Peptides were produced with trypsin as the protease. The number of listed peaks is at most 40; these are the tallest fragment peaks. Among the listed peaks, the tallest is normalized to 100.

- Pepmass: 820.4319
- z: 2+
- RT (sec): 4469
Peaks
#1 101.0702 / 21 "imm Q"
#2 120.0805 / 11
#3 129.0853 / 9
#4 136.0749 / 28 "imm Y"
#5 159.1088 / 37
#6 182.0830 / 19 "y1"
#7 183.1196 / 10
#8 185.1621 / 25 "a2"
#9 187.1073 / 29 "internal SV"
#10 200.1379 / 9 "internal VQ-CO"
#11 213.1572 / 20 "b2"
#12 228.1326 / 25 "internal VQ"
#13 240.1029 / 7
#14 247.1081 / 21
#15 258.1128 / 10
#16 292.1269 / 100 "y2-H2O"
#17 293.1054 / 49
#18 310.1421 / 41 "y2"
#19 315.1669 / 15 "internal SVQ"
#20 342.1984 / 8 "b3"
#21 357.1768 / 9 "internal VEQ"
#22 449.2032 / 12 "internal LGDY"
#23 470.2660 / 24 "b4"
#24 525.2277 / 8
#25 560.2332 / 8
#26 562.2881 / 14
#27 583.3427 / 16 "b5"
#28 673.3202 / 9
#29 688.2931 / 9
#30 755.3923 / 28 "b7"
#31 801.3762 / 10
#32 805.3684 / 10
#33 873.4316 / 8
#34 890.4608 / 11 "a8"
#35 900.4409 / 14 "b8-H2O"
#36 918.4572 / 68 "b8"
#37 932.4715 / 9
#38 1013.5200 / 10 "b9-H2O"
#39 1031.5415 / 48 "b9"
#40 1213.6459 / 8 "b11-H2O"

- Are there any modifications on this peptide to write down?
  Negative.

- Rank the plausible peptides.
  IVEQLGDYLISVQY
Est. probability: 99%

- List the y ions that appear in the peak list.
  y1 and y2.

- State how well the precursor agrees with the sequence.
  m/z (calc) = 820.4325; error = -0.8 ppm.

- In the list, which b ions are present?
  b2, b3, b4, b5, b7, b8 and b9.

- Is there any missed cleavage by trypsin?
  There are none.